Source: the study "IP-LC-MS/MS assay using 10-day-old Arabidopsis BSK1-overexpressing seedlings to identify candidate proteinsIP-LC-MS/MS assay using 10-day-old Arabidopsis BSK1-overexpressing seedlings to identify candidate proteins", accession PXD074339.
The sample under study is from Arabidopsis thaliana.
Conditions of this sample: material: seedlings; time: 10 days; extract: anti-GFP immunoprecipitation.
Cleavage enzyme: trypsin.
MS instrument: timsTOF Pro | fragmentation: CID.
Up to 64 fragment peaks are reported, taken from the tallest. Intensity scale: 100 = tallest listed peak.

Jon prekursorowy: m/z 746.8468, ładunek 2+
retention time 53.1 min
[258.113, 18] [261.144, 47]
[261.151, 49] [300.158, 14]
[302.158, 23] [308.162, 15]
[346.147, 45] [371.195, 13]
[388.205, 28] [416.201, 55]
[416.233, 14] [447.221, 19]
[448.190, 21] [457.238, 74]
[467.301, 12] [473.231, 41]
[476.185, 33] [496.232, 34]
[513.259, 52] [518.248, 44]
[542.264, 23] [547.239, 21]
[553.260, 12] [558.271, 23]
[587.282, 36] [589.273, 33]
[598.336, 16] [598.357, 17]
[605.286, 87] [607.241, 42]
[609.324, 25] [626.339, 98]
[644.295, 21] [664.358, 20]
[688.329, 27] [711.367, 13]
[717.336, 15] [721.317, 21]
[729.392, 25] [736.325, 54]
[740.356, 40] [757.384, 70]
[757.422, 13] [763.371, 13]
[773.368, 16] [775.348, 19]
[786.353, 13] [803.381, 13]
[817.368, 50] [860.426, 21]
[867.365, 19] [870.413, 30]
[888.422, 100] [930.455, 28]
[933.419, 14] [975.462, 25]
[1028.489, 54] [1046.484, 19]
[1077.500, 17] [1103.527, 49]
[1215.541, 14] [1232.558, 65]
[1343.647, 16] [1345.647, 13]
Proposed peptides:
* MGINPIMMSAGELE (near certain, 99%)
Chemical formula: C62H105N15O21S3; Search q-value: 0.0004; Measured neutral mass: 1491.679 Da; Termini: one end was not made by the enzyme; Residues the ladder does not order: M1-I3
Assigned peaks: y2 +LE (261.144); y4 +GE (447.221); y5 +A (518.248); y6 +S (605.286); y7 +M (736.325); y8 +M (867.365); y10 +PI (1077.500); b3 +MGI (302.158); b4 +N (416.201); b5 +P (513.259); b6 +I (626.339); b7 +M (757.384); b8 +M (888.422); b9 +S (975.462); b10 +A (1046.484); b11 +G (1103.527); b12 +E (1232.558); b13 +L (1345.647); y6-18 (587.282); y13-18 (1343.647); b5-17 (496.232); b6-17 (609.324); b7-17 (740.356); b8-18 (870.413); b10-18 (1028.489); b12-17 (1215.541); a4 (388.205); a8 (860.426); int(AGE) (258.113); int(GEL) (300.158); int(AGEL) (371.195); int(PIMM) (473.231)